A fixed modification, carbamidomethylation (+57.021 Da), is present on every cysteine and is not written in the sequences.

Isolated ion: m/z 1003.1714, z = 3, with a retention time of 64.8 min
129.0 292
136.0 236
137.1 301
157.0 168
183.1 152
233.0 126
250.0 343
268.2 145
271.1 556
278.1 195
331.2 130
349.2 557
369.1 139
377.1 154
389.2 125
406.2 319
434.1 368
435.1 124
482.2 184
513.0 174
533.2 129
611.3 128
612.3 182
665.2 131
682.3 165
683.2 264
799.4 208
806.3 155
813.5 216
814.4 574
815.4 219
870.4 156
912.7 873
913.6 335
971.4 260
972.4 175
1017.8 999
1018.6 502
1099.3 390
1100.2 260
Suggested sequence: GVNYVDYYPLPDK[Label:13C(6)15N(2)]PYMITASDDLTIK[Label:13C(6)15N(2)], 99%
Molecular formula: C126[13C]12H207N25[15N]4O43S; Error: +0.5 ppm; Intensity explained: 59%; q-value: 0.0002; Organism: Saccharomyces cerevisiae; Order taken from the database: G1-V2, D6-Y7, P9-L10, P11-I17, S20-D22, I25-K26
Fragment annotation:
129.0: a2
136.0: Y immonium
137.1: y1-H2O
157.0: b2
250.0: y2-H2O
268.2: y2
271.1: b3
369.1: y3
406.2: a4 or b7²⁺
434.1: b4
435.1: b4 M+1
482.2: y4
533.2: b5
799.4: y7
806.3: y14²⁺ or b14-H2O²⁺
870.4: y8
912.7: y16²⁺
971.4: y9
972.4: y9 M+1
1017.8: y18²⁺
1099.3: y19²⁺

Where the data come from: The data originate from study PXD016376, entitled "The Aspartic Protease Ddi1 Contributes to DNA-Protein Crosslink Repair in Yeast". Taxonomy: Saccharomyces cerevisiae. Sample details: material: chromatin fraction. Protein digestion was performed with trypsin. The spectra come from Orbitrap Fusion, and fragmentation was by HCD. MS2 resolution: low (0.5 m/z tolerance).